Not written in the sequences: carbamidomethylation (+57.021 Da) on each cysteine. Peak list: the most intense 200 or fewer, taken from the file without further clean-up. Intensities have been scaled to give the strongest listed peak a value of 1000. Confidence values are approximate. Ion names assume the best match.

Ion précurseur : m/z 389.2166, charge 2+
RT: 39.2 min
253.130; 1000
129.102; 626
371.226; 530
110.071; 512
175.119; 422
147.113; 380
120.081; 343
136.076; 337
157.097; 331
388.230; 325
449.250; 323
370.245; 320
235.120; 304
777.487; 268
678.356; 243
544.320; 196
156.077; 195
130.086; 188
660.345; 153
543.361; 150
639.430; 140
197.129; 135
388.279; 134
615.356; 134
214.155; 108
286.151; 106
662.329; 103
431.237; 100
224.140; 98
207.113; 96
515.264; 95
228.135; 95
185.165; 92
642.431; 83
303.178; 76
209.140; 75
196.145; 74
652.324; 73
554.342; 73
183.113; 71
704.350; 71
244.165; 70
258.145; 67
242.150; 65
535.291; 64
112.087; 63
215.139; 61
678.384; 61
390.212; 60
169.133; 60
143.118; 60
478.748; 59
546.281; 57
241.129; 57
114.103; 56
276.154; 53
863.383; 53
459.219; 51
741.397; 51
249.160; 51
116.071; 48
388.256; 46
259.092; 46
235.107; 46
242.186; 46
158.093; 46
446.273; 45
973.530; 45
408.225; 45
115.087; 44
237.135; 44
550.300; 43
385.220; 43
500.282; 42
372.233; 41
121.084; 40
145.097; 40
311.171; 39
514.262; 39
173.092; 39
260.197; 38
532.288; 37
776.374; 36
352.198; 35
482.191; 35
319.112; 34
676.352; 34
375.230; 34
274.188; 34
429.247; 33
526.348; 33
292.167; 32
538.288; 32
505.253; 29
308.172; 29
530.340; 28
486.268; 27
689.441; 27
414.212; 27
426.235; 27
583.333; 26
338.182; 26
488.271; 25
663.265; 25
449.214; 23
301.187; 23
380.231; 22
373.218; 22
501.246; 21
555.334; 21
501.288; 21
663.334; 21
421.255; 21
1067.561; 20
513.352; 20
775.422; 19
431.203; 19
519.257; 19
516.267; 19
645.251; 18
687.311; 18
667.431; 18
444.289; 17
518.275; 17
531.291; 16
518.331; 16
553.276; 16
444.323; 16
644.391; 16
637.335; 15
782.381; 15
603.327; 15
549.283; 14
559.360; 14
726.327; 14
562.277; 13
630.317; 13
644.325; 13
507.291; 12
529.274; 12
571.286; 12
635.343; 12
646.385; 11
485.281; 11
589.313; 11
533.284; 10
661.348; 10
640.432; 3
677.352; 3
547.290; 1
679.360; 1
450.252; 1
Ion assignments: 110.07 -> Imm-H, 129.10 -> a2, 156.08 -> y1, 157.10 -> b2, 228.14 -> b3, 235.12 -> y2-H2O, 253.13 -> y2, 311.17 -> y6^2, 352.20 -> y3, 408.23 -> b5-H2O, 426.24 -> b5, 431.24 -> y4-H2O, 449.25 -> y4, 450.25 -> y4 isotope, 507.29 -> b6-H2O, 532.29 -> y5-H2O, 550.30 -> y5, 603.33 -> y6-H2O, 660.35 -> y7-H2O, 661.35 -> y7-H2O isotope, 678.36 -> y7, 679.36 -> y7 isotope
Putative peptide: VGATPVPH
Certainty: near certain, 99%
Calculated mass: 776.4181 Da
Error: +0.7 ppm
Explained intensity: 33%
Cleavages seen: 7 of 7
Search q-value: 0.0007
Precursor neutral mass: 776.419 Da
Peptide ends: one end was not made by the enzyme
Order not shown by the fragments: none

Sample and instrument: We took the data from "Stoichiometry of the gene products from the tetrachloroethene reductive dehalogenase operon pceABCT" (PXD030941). Cell-free extracts and soluble and membrane fractions from cultures grown on H2 with tetrachloroethene were analysed by discovery shotgun proteomics. These runs guided peptide selection for a targeted, heavy-peptide quantification. The protease here was trypsin. Mass spectrometer used: Orbitrap Exploris 480.